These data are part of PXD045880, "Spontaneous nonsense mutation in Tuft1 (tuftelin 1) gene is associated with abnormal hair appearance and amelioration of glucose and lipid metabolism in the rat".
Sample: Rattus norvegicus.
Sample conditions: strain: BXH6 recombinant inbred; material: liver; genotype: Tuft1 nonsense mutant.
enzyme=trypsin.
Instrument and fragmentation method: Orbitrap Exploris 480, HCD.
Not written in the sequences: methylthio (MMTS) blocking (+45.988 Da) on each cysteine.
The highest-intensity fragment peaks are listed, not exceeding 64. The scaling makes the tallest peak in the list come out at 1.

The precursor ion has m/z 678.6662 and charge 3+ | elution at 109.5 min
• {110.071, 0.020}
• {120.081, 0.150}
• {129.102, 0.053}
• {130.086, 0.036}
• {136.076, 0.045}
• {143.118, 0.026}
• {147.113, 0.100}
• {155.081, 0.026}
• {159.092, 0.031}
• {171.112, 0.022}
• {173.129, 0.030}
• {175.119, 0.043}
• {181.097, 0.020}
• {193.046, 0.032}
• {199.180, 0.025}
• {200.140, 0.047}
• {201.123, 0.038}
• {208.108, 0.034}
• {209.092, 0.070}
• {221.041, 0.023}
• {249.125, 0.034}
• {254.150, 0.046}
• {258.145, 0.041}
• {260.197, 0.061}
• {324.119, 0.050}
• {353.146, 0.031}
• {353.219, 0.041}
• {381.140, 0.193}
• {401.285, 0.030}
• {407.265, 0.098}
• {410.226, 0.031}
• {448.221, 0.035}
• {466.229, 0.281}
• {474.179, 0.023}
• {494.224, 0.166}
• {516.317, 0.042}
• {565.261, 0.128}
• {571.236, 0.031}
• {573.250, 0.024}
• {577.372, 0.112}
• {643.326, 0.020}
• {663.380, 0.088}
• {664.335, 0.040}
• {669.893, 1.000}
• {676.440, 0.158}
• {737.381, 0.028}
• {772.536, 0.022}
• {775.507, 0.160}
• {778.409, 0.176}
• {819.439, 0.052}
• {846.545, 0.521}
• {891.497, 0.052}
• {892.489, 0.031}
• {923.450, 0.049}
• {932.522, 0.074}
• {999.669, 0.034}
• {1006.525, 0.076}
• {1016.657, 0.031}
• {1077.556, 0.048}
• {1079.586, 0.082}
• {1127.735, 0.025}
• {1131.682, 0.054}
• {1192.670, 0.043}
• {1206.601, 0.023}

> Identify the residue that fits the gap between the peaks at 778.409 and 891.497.
The spacing of 113.088 matches leucine or isoleucine (L/I), whose residue mass is 113.084.

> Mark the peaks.
| m/z | ion |
|---|---|
| 778.41 | y(6) |
| 120.08 | imm F |
| 663.38 | y(5) |
| 1006.53 | y(8) |
| 891.50 | y(7) |
| 1077.56 | y(9) |
| 175.12 | y(1) |
| 516.32 | y(4) |
| 193.05 | a(2) |
| 401.29 | y(3) |
| 573.25 | b(6) |
| 1206.60 | y(10) |
| 221.04 | b(2) |
| 474.18 | b(5) |

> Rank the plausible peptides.
CAPGVVGPTEADIDFDIIR (0.99)